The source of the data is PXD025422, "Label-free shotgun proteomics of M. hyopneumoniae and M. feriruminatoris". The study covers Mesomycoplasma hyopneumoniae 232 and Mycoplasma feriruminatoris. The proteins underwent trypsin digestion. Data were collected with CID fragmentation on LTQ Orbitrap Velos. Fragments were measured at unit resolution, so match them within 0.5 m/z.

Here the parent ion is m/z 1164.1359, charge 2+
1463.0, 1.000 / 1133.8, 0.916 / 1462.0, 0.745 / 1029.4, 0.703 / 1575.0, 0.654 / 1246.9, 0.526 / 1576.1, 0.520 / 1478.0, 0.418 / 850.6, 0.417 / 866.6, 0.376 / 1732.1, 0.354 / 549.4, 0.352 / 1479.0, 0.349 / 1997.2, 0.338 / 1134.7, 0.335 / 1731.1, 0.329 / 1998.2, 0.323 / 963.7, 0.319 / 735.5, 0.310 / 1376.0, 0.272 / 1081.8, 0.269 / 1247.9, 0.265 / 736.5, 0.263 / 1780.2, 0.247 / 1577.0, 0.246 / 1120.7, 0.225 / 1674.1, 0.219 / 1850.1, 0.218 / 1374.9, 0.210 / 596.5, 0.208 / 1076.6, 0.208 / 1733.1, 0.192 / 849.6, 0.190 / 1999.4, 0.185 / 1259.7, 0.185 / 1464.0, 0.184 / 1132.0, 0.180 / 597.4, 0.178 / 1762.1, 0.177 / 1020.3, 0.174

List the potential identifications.
GVNPTQGVISQLGLIDSVAFKPS
P(correct): 0.99
Other contenders: none found

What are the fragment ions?
549.4 [y5]; 735.5 [y7 +SV]; 850.6 [y8 +D]; 963.7 [y9 +I]; 1076.6 [y10 +L]; 1133.8 [y11 +G]; 1246.9 [y12 +L]; 1374.9 [y13 +Q]; 1462.0 [y14 +S]; 1575.0 [y15 +I]; 1674.1 [y16 +V]; 1731.1 [y17 +G]; 1029.4 [y20^2+ +PTQ]; 866.6 [b9]; 1081.8 [b11 +SQ]; 1478.0 [b15]; 1850.1 [b19]; 1997.2 [b20 +F]; 1020.3 [y20-H2O^2+]; 849.6 [b9-NH3]; 1762.1 [b18-NH3]; 1134.7 [y11 iso1]; 1247.9 [y12 iso1]; 1479.0 [b15 iso1]; 1576.1 [y15 iso1]; 1732.1 [y17 iso1]; 1998.2 [b20 iso1]

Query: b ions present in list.
b9, b11, b15, b19 and b20.

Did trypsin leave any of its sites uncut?
No, none.

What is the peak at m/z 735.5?
Peak at m/z 735.5, assigned y7: the last 7 residues (SVAFKPS), charge 1+.